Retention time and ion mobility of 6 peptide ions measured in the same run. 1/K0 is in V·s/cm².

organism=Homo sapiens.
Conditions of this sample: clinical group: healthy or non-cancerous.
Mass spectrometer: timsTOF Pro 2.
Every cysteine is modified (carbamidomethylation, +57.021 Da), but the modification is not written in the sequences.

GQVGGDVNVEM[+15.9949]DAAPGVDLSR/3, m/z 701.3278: 20.6 min, 1/K0 0.939
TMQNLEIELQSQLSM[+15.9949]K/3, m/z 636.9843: 31.6 min, 1/K0 0.857
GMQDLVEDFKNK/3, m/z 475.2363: 24.1 min, 1/K0 0.748
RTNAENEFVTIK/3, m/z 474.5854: 13.1 min, 1/K0 0.766
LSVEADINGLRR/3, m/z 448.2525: 19.1 min, 1/K0 0.738
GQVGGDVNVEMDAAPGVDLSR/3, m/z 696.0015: 24.6 min, 1/K0 0.916